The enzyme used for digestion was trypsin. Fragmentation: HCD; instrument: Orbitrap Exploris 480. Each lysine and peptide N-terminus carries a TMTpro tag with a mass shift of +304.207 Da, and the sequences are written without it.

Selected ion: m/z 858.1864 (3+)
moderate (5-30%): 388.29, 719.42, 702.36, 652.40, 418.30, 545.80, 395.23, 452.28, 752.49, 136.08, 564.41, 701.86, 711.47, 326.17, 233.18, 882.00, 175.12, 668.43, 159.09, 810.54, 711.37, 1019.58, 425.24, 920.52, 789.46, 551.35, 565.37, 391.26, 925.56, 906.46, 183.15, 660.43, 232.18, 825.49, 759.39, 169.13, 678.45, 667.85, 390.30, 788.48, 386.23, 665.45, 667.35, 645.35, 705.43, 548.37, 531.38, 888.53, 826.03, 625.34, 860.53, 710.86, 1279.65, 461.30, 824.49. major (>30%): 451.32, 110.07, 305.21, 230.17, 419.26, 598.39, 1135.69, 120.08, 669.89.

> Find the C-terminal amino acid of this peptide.
It is lysine (K).

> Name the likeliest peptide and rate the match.
NPENFKVPLDVIFK - 99%

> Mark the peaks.
120.08 (imm(F)), 305.21 (tag ion), 326.17 (int PLD), 391.26 (a1), 419.26 (b1), 425.24 (int VPLD), 451.32 (y1), 598.39 (y2), 645.35 (b3), 669.89 (b6^2+), 711.47 (y3), 719.42 (b7^2+), 759.39 (b4), 810.54 (y4), 824.49 (b9^2+), 882.00 (b10^2+), 906.46 (b5), 920.52 (int PENFK), 925.56 (y5), 1135.69 (y7)

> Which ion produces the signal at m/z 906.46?
m/z 906.46 is identified as b5, representing the first 5 residues (NPENF), charge 1+.